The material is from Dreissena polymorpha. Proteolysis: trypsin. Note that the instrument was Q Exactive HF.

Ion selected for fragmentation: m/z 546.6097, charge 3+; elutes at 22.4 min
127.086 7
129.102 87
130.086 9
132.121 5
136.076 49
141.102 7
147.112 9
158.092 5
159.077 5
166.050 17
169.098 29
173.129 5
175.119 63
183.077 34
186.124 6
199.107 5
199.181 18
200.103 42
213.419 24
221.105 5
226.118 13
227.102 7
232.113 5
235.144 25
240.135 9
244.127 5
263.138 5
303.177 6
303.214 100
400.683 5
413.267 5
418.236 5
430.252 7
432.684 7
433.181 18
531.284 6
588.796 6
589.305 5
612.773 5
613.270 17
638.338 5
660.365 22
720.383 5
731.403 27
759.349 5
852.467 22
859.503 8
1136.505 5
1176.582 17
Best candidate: AQYVDSDKAIEDKR
Posterior probability: 99%
Could also be: none
Formula: C69H112N20O26; Precursor mass error: +1.0 ppm; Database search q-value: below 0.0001; Observed mass: 1636.807 Da
Assigned peaks:
136.08	imm Y
158.09	y1-NH3
175.12	y1
183.08	b2-NH3
200.10	b2
235.14	internal-YV-CO
244.13	internal-DK
263.14	internal-YV
303.21	y2
418.24	y3
430.25	y7²⁺
531.28	y9²⁺
588.80	y10²⁺
638.34	y11²⁺
660.37	y5
731.40	y6
859.50	y7
1176.58	y10